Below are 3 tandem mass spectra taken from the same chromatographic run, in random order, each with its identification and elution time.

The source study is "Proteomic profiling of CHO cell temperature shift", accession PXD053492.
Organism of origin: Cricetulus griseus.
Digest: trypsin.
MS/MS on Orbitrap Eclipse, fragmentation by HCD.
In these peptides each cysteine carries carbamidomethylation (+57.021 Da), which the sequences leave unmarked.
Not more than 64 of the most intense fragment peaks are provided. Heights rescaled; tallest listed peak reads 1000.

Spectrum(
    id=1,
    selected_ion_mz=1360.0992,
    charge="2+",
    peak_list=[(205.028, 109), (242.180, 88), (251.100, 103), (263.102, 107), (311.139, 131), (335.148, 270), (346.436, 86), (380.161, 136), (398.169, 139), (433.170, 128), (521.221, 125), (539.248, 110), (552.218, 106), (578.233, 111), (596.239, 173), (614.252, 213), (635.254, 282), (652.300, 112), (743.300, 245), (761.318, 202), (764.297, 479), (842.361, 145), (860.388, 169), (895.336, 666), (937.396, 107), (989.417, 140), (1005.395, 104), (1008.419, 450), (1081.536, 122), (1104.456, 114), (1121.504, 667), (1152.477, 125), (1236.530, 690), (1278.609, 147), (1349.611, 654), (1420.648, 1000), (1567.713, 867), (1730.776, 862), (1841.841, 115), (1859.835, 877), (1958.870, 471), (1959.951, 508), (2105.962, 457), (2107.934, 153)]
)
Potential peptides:
1) FDTSYFVEYFALDLLMENGECR	99%
Assigned peaks: 251.100 = SY internal, 263.102 = b2, 311.139 = YF internal, 335.148 = y2, 380.161 = SYF-18 internal, 398.169 = SYF internal, 433.170 = b4-18, 539.248 = YFVE internal, 596.239 = b5-18, 614.252 = b5, 635.254 = y5, 743.300 = b6-18, 761.318 = b6, 764.297 = y6, 842.361 = b7-18, 860.388 = b7, 895.336 = y7, 989.417 = b8, 1008.419 = y8, 1121.504 = y9, 1152.477 = b9, 1236.530 = y10, 1349.611 = y11, 1420.648 = y12, 1567.713 = y13, 1730.776 = y14, 1841.841 = y15-18, 1859.835 = y15, 1958.870 = y16, 2105.962 = y17
Elution time: 144.6 minutes

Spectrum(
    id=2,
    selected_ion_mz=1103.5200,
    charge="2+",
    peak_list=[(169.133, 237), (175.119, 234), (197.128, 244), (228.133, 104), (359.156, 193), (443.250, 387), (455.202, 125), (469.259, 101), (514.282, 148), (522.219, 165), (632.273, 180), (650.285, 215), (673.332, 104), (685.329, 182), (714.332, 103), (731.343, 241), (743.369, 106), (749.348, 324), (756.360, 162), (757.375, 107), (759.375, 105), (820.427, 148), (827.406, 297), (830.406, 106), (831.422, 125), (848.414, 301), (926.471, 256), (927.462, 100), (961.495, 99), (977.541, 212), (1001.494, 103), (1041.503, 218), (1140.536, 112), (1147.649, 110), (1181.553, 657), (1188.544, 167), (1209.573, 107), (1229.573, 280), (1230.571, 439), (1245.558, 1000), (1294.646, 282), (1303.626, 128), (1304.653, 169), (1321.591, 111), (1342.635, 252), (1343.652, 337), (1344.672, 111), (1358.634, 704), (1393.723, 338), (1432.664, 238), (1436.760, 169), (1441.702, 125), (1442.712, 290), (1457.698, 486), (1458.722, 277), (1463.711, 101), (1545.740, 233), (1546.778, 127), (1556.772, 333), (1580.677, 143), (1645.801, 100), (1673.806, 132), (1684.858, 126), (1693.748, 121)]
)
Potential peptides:
1) AGYTEQVVIGM[+15.9949]DVAASEFFR	99%
Assigned peaks: 175.119 = y1, 228.133 = QV internal, 359.156 = TEQ internal, 469.259 = y3, 522.219 = b5, 632.273 = b6-18, 650.285 = b6, 685.329 = y5, 731.343 = b7-18, 749.348 = b7, 756.360 = y6, 827.406 = y7, 830.406 = b8-18, 848.414 = b8, 926.471 = y8, 961.495 = b9, 1001.494 = b10-17, 1041.503 = y9, 1181.553 = y11-64, 1188.544 = y10, 1245.558 = y11, 1294.646 = y12-64, 1358.634 = y12, 1432.664 = b14-18, 1457.698 = y13, 1556.772 = y14, 1673.806 = b17-64, 1684.858 = y15
Elution time: 134.0 minutes

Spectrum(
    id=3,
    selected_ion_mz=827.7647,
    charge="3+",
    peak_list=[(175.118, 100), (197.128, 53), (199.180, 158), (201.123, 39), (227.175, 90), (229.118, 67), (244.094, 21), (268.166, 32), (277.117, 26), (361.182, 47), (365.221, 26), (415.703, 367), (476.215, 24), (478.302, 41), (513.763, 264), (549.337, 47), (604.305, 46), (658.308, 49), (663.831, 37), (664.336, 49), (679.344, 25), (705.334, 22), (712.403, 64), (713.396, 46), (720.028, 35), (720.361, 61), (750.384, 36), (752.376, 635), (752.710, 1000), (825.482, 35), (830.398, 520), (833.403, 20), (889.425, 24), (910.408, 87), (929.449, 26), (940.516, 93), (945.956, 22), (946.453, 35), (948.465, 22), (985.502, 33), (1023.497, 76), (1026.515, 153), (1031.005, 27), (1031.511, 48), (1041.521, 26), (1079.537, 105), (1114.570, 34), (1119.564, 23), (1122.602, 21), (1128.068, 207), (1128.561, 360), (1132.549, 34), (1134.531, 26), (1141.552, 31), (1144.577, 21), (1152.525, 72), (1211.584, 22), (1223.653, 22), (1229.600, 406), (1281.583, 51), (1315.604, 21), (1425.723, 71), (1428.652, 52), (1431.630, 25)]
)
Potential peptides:
1) ILPPGLLAYLDSSDPVPEKDADR	99%
Assigned peaks: 175.118 = y1, 199.180 = a2, 227.175 = b2, 268.166 = PGL internal, 361.182 = y3, 365.221 = LPPG internal, 415.703 = y7^2, 476.215 = y4, 478.302 = b5, 513.763 = y9^2, 549.337 = PPGLLA internal, 604.305 = y5, 658.308 = y12^2, 720.028 = y20^3, 720.361 = y20^3+i, 752.376 = y21^3, 752.710 = y21^3+i, 830.398 = y7, 889.425 = y16^2, 945.956 = y17^2, 946.453 = y17^2+i, 1026.515 = y9, 1031.005 = y19^2, 1031.511 = y19^2+i, 1079.537 = y20^2, 1119.564 = y21-17^2, 1128.068 = y21^2, 1128.561 = y21^2+i, 1141.552 = y10, 1315.604 = y12
Elution time: 112.7 minutes